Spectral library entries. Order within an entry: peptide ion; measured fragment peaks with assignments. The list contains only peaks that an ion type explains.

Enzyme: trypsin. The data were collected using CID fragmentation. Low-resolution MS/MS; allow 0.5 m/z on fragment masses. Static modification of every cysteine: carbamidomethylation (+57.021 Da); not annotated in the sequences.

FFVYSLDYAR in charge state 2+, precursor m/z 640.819
267.10 | 30 = a2
295.05 | 44 = b2
394.18 | 23 = b3
395.16 | 5 = b3 13C
409.18 | 16 = y3
410.16 | 4 = y3 13C
493.65 | 8 = y8²⁺
524.20 | 21 = y4
525.22 | 4 = y4 13C
529.26 | 9 = a4
557.22 | 14 = b4
558.21 | 4 = b4 13C
631.82 | 18 = precursor-H2O²⁺
724.31 | 46 = y6
725.32 | 12 = y6 13C
739.42 | 6 = b6-H2O
757.35 | 8 = b6
872.46 | 6 = b7
873.47 | 4 = b7 13C
887.39 | 100 = y7
888.41 | 28 = y7 13C
986.45 | 87 = y8
987.45 | 27 = y8 13C
1035.45 | 3 = b8
1106.50 | 3 = b9
1133.54 | 4 = y9
Match confidence: very strong, 99%

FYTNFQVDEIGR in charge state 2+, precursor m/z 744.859
232.07 | 10 = y2
311.05 | 9 = b2
345.17 | 13 = y3
457.23 | 28 = y4-NH3
580.92 | 11 = y10-H2O²⁺
589.40 | 43 = y5
590.25 | 11 = y5 13C
656.16 | 20 = b5-NH3
673.24 | 13 = b5
688.34 | 35 = y6
735.98 | 100 = precursor-H2O²⁺
784.30 | 11 = b6-NH3
816.39 | 41 = y7
817.41 | 13 = y7 13C
883.38 | 14 = b7-NH3
900.47 | 10 = b7
963.49 | 27 = y8
1015.52 | 10 = b8
1077.48 | 14 = y9
1178.56 | 39 = y10
1179.56 | 15 = y10 13C
1257.56 | 17 = b10
Match confidence: very strong, 99%